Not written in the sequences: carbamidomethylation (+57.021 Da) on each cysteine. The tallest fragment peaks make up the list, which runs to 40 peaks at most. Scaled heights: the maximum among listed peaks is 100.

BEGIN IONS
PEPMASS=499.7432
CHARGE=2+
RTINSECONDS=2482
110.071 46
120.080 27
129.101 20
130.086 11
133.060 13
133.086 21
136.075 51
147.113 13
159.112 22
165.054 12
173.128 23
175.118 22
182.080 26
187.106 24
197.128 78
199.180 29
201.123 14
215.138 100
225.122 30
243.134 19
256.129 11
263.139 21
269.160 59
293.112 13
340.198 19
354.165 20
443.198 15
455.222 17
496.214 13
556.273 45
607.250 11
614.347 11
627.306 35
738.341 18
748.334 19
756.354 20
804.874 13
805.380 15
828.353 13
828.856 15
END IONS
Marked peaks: {"110.071": "imm H", "215.138": "a2", "225.122": "b2-H2O", "243.134": "b2", "269.160": "y2", "340.198": "y3", "354.165": "b3-H2O", "455.222": "y4", "556.273": "y5", "627.306": "y6", "738.341": "y7-H2O", "756.354": "y7"}
Top candidate: ELEATDAHL
Assignment confidence: firm, 99%
Modified residues: none
Chemical formula: C42H67N11O17
Matched intensity: 43%
Bonds covered: 6 of 8
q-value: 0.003
Taxon: Homo sapiens
Measured neutral mass: 997.472 Da
Residues the ladder does not order: E1-L2, H8-L9

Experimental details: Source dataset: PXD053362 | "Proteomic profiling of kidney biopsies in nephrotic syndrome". This one is from Homo sapiens. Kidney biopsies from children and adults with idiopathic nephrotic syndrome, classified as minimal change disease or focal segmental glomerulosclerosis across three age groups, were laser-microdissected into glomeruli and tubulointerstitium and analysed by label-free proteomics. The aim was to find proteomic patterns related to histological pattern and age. Conditions of this sample: material: laser-microdissected kidney biopsy tissue (FFPE); clinical group: idiopathic nephrotic syndrome. Digestion of the proteins employed trypsin. The fragmentation method was HCD, and the measurements were made on Orbitrap Exploris 480.